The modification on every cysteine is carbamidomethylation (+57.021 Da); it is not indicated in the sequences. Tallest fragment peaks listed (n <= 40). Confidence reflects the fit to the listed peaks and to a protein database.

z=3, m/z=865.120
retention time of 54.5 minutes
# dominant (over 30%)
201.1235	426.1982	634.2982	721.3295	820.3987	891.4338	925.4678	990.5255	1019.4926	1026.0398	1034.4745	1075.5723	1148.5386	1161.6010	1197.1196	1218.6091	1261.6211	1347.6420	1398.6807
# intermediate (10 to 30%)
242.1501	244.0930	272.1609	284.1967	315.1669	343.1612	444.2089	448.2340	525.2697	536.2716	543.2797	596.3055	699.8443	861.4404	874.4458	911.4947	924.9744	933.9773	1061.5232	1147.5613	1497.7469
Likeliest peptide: SLAGDVALQQLVHLEQAVSGELCR
Posterior probability: 99%
Modifications: only the fixed ones | Chemical formula: C110H185N33O37S | Matched intensity: 87% | Backbone bonds with an ion: 16 of 23 | Taxon: Homo sapiens
Explained peaks: y3 (448.23); y5 (634.30); y6 (721.33); y7 (820.40); y8 (891.43); y9 (1019.49); y10 (1148.54); y11 (1261.62); y12 (1398.68); y12(2+) (699.84); y13 (1497.75); y16(2+) (933.98); y17(2+) (990.53); y18(2+) (1026.04); y19(2+) (1075.57); y21(2+) (1161.60); y22(2+) (1197.12); b2 (201.12); b3 (272.16); b5 (444.21); b6 (543.28); y15-NH3(2+) (861.44); y16-H2O(2+) (924.97); y16-NH3(2+) (925.47); b5-H2O (426.20); b6-H2O (525.27); b7-H2O (596.31); internal LQ (242.15); internal AGD (244.09); internal VAL (284.20); internal AVSG (315.17); internal AGDV (343.16)

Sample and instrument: The material is from Homo sapiens. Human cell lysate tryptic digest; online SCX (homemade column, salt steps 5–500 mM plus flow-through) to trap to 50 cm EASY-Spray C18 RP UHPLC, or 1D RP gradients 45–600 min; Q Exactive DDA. Conditions of this sample: run type: fraction series; material: cell lysate tryptic digest; method: 2D SCX-RP UHPLC-MS/MS, short gradients; fraction: SCX 50 mM salt step. Fragmented using HCD.